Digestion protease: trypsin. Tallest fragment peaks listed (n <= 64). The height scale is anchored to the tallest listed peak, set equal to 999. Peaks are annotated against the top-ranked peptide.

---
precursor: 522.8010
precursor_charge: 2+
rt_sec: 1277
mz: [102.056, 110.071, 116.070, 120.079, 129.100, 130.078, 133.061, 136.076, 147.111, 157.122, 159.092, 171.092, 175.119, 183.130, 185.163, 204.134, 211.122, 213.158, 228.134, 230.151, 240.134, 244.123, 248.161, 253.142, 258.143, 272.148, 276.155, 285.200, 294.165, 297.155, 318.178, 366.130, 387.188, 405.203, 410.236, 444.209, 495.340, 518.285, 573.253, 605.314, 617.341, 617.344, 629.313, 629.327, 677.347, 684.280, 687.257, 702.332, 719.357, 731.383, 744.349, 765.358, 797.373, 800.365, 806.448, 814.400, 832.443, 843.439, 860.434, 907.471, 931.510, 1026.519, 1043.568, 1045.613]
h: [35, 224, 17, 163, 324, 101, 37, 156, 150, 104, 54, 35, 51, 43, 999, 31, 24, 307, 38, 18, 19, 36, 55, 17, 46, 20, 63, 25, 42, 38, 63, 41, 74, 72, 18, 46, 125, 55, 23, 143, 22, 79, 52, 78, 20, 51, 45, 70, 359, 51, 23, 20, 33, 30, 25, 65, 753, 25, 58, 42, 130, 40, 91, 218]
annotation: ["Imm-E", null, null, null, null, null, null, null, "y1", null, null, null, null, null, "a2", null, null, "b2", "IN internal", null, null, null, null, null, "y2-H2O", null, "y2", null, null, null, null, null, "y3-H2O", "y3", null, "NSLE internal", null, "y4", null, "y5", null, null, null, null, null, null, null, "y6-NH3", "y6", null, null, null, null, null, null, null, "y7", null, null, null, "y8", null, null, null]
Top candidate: LVINSLEEK 99%
Modified residues: none | Elemental formula: C46H81N11O16 | Precursor mass error: +1.1 ppm | Bond coverage: 8 of 8 | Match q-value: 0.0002 | Residues the ladder does not order: none